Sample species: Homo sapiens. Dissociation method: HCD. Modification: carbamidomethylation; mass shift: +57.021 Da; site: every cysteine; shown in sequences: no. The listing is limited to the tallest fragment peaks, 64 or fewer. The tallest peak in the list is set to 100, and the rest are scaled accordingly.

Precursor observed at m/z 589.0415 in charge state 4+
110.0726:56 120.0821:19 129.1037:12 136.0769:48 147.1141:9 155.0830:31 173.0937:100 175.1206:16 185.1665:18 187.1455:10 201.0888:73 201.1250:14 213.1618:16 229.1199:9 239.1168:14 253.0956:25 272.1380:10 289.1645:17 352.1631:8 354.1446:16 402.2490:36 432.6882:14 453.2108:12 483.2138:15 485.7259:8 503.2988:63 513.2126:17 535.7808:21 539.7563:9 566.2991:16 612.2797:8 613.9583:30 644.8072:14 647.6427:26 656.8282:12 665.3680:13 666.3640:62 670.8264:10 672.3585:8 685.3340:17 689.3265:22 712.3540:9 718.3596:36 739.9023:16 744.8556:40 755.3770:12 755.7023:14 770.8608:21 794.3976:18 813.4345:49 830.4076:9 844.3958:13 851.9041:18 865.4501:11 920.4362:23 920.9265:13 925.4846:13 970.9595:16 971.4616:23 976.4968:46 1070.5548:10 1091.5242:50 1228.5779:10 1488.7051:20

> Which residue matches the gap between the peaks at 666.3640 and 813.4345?
Subtraction gives 147.0705, which matches the residue mass of phenylalanine (F) (147.0684).

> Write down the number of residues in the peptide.
Length: 19 residues.

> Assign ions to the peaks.
a2 at 173.0937 | b2 at 201.0888 | y4 at 503.2988 | y5 at 666.3640 | imm H at 110.0726 | y8 at 1091.5242 | y6 at 813.4345 | imm Y at 136.0769 | y7 at 976.4968 | y11^2+ at 744.8556 | y17^3+ at 718.3596 | y3 at 402.2490 | y14^3+ at 613.9583 | y15^3+ at 647.6427 | internal HD at 253.0956 | y15^2+ iso1 at 971.4616 | y14^2+ at 920.4362 | b12^2+ at 689.3265 | b13^2+ at 770.8608 | y11 at 1488.7051 | imm F at 120.0821 | internal VL-CO at 185.1665 | y12^2+ at 794.3976 | y13^2+ at 851.9041 | internal PYHD at 513.2126 | y16^3+ at 685.3340 | y2 at 289.1645 | internal THD at 354.1446 | internal VL at 213.1618 | y1 at 175.1206 | y15^2+ at 970.9595 | internal TH at 239.1168 | internal EV-CO at 201.1250 | b14^2+ at 844.3958 | internal THDV at 453.2108 | b8 at 865.4501 | y9 at 1228.5779 | y2-NH3 at 272.1380 | internal EV at 229.1199 | internal HDV at 352.1631

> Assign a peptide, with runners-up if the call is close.
AEVLTHDVPYHDYFYTINR
Confidence in the match: high, 99%

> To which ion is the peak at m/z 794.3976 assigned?
At m/z 794.3976: y12^2+, corresponding to the last 12 residues (VPYHDYFYTINR), charge 2+.